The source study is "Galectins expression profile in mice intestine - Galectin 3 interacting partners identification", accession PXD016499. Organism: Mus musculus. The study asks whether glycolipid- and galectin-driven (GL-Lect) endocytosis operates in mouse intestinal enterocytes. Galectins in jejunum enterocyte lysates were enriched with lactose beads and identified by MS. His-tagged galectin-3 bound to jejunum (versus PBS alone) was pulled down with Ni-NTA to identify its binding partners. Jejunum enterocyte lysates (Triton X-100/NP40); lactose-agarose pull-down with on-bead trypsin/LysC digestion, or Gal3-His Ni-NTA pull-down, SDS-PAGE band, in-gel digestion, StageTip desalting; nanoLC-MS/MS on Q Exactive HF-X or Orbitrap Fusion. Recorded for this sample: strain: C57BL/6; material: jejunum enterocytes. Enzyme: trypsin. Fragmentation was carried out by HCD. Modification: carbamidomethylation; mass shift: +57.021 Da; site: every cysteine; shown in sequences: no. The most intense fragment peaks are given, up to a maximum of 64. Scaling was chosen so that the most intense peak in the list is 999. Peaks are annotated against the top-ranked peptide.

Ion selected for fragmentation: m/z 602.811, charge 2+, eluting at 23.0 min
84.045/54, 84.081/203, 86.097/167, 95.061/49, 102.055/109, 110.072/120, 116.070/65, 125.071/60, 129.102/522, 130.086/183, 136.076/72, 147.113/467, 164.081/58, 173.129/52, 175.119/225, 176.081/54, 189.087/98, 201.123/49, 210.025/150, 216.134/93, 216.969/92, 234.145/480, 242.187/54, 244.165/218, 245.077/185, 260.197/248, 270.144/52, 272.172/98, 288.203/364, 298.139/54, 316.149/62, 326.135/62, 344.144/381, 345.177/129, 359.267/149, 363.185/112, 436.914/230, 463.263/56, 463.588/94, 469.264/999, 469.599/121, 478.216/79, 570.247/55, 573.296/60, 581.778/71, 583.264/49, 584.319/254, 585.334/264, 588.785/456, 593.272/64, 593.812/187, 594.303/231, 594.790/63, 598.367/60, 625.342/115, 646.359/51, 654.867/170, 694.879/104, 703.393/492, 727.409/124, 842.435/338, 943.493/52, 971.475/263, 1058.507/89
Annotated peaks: imm. E-H2O (84.045) | imm. K-NH3 (84.081) | imm. L/I (86.097) | imm. E (102.055) | y1-H2O (129.102) | y1-NH3 (130.086) | y1 (147.113) | y2-H2O (216.134) | y2 (234.145) | y3-H2O (345.177) | y3 (363.185) | y4 (478.216) | p-H2O^2 (593.812) | p-NH3^2 (594.303) | b5 (598.367) | b6 (727.409) | b7 (842.435) | b8 (971.475) | b9 (1058.507)
Peptide: RIQSLEDESK [0.99]
Calculated mass: 1203.6095 Da; Species: Mus musculus; Neutral mass: 1203.607 Da